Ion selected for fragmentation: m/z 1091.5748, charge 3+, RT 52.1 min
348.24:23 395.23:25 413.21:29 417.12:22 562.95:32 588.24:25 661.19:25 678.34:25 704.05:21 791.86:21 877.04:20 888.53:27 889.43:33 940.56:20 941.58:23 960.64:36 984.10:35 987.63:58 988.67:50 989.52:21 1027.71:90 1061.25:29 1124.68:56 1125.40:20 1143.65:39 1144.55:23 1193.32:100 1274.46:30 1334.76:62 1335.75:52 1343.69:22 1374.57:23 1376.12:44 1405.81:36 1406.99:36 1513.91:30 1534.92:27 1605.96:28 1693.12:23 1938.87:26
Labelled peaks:
y5	588.24
y8	888.53
y9	987.63
y10	1124.68
y10^2+	562.95
y12	1334.76
y13	1405.81
y14	1534.92
y15	1605.96
y16	1693.12
b3	417.12
b9	941.58
b20	1938.87
b24^2+	1193.32
b23^2+ or b11	1143.65
y12 13C	1335.75
y13 13C	1406.99
Ranked matches:
- REMPNAQGGTTPGGIISAEAPIHVSNVQLVTK, good, 90%
Monoisotopic mass: 3271.6983 Da; Precursor error: +1.3 ppm; Cleavages seen: 11 of 31; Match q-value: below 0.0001; From protein: Large ribosomal subunit protein uL24 (rplX, U1F7Y2)

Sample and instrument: The sample was obtained from Cutibacterium granulosum DSM 20700. Digest: trypsin. Mass spectrometer Orbitrap Fusion Lumos, fragmentation CID. MS2 resolution: low (0.5 m/z tolerance).